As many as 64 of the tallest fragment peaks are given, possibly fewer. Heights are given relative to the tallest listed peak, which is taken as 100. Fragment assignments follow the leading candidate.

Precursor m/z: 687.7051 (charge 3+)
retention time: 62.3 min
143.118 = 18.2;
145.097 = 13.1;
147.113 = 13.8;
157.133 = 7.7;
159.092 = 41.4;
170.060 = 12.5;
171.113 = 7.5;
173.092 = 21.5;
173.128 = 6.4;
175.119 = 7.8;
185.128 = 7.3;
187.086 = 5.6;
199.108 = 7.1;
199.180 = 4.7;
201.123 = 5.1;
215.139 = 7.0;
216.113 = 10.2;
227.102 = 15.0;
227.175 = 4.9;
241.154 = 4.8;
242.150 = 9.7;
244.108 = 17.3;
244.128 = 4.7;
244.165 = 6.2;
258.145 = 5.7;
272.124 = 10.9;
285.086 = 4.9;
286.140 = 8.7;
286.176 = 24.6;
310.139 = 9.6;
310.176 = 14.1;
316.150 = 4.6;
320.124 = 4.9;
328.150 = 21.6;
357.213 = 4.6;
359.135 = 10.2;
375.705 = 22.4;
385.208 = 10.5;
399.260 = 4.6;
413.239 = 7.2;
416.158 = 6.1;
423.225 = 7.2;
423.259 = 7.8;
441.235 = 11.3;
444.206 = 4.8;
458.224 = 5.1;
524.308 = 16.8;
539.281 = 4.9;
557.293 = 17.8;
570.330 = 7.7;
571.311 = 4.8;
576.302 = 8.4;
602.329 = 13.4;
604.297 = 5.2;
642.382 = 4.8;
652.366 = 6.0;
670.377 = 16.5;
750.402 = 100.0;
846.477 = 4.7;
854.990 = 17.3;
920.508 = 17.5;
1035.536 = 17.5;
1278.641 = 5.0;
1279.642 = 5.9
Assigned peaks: internal-IG-CO = 143.118, a2 = 145.097, y1 = 147.113, internal-AI-CO = 157.133, W immonium = 159.092, internal-IG = 171.113, b2 = 173.092, internal-AI = 185.128, internal-PE-CO = 199.108, internal-II-CO = 199.180, internal-TL = 215.139, internal-GW-CO = 216.113, internal-PE = 227.102, internal-II = 227.175, internal-GW = 244.108, internal-DGV = 272.124, internal-IDG = 286.140, b3 = 286.176, internal-PET-H2O = 310.139, y2 = 310.176, internal-PET = 328.150, internal-GWD = 359.135, y6 2+ = 375.705, internal-IDGV = 385.208, b4 = 399.260, internal-AIID = 413.239, internal-GWDG = 416.158, y3 = 423.259, internal-IPET = 441.235, y4 = 524.308, b6 = 571.311, internal-PETLY = 604.297, a7 = 642.382, b7-H2O = 652.366, b7 = 670.377, y6 = 750.402, y8 = 920.508, y9 = 1035.536, y11 = 1278.641, y11 isotope = 1279.642
Best candidate: TAIIDGVIGWDGIPETLYK
Confidence: confident
Other contenders: n/a
Modified residues: none; Elemental formula: C96H149N21O29; Monoisotopic mass: 2060.0830 Da; Explained intensity: 76%; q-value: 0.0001; Taxon: Acetivibrio thermocellus; Residues the ladder does not order: T1-A2, D5-G6, G9-W10, G12-I13, P14-E15

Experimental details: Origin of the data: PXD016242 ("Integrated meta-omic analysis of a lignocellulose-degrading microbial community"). Experimental condition: organism: SEM1b microbial consortium (Ruminiclostridium thermocellum, Coprothermobacter proteolyticus, Methanothermobacter thermautotrophicus and others); material: cells from culture; medium: spruce cellulose medium; time: 23 h. Proteolysis was carried out with trypsin. Measured on Q Exactive (HCD).